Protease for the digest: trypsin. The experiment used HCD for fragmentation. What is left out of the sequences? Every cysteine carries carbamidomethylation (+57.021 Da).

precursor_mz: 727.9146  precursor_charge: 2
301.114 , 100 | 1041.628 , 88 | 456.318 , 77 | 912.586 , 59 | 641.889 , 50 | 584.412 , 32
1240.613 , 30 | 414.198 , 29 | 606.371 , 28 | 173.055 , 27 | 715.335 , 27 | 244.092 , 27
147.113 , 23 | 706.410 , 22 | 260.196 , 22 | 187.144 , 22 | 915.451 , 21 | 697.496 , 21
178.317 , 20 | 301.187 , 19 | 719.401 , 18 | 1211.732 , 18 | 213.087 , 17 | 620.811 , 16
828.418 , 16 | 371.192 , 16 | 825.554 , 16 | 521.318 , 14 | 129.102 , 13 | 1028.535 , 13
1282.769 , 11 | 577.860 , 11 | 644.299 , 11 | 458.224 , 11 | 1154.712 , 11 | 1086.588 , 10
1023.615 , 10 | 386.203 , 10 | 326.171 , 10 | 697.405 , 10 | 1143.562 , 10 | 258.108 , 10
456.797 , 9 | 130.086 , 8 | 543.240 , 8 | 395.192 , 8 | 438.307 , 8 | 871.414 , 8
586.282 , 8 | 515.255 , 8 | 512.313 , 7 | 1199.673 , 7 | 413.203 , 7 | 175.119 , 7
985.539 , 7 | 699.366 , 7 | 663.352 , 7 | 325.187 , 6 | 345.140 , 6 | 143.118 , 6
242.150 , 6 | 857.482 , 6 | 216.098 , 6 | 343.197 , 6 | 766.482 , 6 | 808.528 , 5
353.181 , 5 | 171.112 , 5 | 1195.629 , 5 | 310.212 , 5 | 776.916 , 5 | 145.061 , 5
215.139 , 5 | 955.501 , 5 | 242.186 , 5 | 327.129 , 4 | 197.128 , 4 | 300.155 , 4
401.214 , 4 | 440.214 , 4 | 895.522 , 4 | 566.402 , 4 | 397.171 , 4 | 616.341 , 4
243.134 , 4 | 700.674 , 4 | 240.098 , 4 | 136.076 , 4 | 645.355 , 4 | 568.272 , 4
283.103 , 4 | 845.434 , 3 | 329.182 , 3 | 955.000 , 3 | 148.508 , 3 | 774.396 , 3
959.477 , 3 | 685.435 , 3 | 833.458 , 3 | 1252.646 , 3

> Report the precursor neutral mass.
Mass (neutral) 1453.815 Da, computed as (m/z − 1.00728) × 2.

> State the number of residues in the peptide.
13 amino acid residues.

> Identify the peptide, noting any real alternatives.
[Carbamyl]-EAGIESQIKPVLK
Chance of being right: 90%
Lower-ranked matches: none

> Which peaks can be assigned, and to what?
y1 (147.113); y2 (260.196); y4 (456.318); y5 (584.412); y6 (697.496); y7 (825.554); y8 (912.586); y8++ (456.797); y9 (1041.628); y9++ (521.318); y10 (1154.712); y10++ (577.860); y11 (1211.732); y11++ (606.371); y12 (1282.769); y12++ (641.889); b1 (173.055); b2 (244.092); b3 (301.114); b4 (414.198); b5 (543.240); b8 (871.414); b11 (1195.629); y1-H2O (129.102); y1-NH3 (130.086); y2-H2O (242.186); y4-H2O (438.307); y7-NH3 (808.528); y9-H2O (1023.615); y9-H2O++ (512.313); b3-H2O (283.103); a1 (145.061); a2 (216.098); a4 (386.203); parent-NH3++ (719.401); internal GI-CO (143.118); internal GI (171.112); internal PV (197.128); internal IE-CO (215.139); internal QI (242.150); internal IE (243.134); internal GIE (300.155); internal PVL (310.212); internal ESQ-H2O (327.129); internal SQI (329.182); internal ESQ (345.140); internal AGIE (371.192); internal IESQ (458.224)

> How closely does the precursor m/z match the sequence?
Calculation gives m/z 727.9143, hence an error of +0.4 ppm.

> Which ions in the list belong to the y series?
y1, y2, y4, y5, y6, y7, y8, y9, y10, y11 and y12.